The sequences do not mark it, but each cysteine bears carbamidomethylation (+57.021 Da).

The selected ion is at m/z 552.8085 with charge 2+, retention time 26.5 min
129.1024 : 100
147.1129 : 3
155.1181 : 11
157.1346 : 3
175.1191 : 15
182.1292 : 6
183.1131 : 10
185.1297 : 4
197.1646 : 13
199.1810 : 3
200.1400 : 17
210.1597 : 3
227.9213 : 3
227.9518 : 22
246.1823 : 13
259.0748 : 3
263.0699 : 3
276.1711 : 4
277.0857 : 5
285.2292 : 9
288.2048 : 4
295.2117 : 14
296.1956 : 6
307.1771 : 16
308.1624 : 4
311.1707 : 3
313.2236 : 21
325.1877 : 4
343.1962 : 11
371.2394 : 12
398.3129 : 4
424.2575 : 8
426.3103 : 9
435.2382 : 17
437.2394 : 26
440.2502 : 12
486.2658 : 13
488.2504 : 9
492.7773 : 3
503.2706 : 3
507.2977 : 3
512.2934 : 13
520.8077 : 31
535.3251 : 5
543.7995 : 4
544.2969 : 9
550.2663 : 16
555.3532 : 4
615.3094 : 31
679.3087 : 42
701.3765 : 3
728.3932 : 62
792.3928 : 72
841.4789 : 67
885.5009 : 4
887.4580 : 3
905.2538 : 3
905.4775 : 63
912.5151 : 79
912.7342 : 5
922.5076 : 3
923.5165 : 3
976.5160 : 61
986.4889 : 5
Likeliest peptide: KAILEDM[Oxidation]IR (very strong)
Mods: oxidation on M7
Chemical formula: C47H85N13O15S
Precursor mass error: +1.4 ppm
Intensity explained: 67%
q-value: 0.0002
Precursor neutral mass: 1103.602 Da
Order not fixed by the main ion series: none
Explained peaks: y1 (175.1191) | b2-H2O (182.1292) | b2-NH3 (183.1131) | b2 (200.1400) | a3 (285.2292) | y2 (288.2048) | b3-H2O (295.2117) | b3-NH3 (296.1956) | b3 (313.2236) | y3-CH4SO (371.2394) | a4 (398.3129) | b4 (426.3103) | y3 (435.2382) | y4-CH4SO (486.2658) | p-CH4SO^2 (520.8077) | p-H2O^2 (543.7995) | p-NH3^2 (544.2969) | y4 (550.2663) | b5 (555.3532) | y5-CH4SO (615.3094) | y5 (679.3087) | y6-CH4SO (728.3932) | y6 (792.3928) | y7-CH4SO (841.4789) | y7 (905.4775) | y8-CH4SO (912.5151) | y8 (976.5160)

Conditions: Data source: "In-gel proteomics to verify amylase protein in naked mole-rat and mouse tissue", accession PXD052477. Organisms in this study: Mus musculus and Heterocephalus glaber. Sample details: extract: in-gel tryptic digest. The digesting enzyme was trypsin. Acquisition: HCD on Orbitrap Exploris 480.